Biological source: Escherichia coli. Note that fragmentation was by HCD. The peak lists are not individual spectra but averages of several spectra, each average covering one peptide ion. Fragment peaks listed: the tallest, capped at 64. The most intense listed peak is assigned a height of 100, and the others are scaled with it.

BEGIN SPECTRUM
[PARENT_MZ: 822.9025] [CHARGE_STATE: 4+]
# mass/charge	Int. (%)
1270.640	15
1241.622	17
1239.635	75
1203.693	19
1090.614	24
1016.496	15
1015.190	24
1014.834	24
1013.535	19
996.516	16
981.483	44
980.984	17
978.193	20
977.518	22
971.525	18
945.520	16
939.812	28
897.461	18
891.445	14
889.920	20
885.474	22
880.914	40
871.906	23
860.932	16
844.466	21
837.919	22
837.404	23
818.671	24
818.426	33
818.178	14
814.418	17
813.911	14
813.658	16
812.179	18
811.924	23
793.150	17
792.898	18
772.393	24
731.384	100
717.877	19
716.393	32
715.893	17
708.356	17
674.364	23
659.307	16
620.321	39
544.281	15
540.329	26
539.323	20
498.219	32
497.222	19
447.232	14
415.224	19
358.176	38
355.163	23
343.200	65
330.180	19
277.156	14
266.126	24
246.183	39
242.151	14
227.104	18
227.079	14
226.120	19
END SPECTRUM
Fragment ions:
y4 544.28
y5 +D 659.31
y6 +L 772.39
y7 +I 885.47
y8 +Q 1013.54
y10 +PE 1239.64
y10²⁺ 620.32
b16²⁺ 889.92
y8-NH3 996.52
b15-H2O²⁺ 837.40
b16-H2O²⁺ 880.91
b19-H2O²⁺ 1016.50
internal-PEQ 355.16
b15-H2O²⁺ isotope 837.92
Assignment: KPWMNSYGHSLTTSTSISAPEQILDFSYK (90%)
Modifications: none | Chemical formula: C148H222N36O47S | Theoretical neutral mass: 3287.5809 Da | Share of listed intensity explained: 24%